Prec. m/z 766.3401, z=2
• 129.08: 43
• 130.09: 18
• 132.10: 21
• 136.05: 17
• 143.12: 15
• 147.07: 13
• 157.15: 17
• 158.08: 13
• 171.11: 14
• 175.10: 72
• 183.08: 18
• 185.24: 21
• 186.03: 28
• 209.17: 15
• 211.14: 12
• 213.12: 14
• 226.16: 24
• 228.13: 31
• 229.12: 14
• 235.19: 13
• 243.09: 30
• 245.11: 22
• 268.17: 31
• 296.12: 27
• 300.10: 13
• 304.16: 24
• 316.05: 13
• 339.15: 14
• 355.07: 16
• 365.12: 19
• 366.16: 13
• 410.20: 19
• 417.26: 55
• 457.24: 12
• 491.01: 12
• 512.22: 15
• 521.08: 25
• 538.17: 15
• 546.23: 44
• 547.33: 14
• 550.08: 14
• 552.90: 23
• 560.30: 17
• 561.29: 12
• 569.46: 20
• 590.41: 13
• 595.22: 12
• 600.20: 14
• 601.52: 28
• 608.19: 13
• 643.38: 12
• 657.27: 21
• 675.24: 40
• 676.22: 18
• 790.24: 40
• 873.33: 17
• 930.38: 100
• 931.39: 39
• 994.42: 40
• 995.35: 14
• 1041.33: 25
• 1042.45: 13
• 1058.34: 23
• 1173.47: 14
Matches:
#1 (-h2o)-EAINQGM(ox)DEELER, 99%
Modified residues: dehydration on the N-terminus and oxidation on M7
Molecular formula: C61H98N18O26S
Error: +2.4 ppm
Explained intensity: 36%
Bond coverage: 11 of 12
From protein: Pyruvate dehydrogenase E1 component subunit beta, mitochondrial (Pdhb, Q9D051)
Measured neutral mass: 1530.666 Da
Residues whose order the peaks leave open: E1-A2
Fragment matches: y1-H2O at 157.15, y1 at 175.10, b2 at 183.08, a3 at 268.17, b3 at 296.12, y2 at 304.16, b4 at 410.20, y3 at 417.26, b5 at 538.17, y4 at 546.23, y4 isotope at 547.33, b6 at 595.22, y5-H2O at 657.27, y5 at 675.24, y5 isotope at 676.22, y6 at 790.24, y8 at 994.42, y8 isotope at 995.35

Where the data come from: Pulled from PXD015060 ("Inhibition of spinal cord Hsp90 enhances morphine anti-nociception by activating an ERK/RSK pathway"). The sample was obtained from Mus musculus. Instrument for these spectra: Orbitrap Fusion Lumos. The fragment scans are low resolution (about ±0.5 m/z).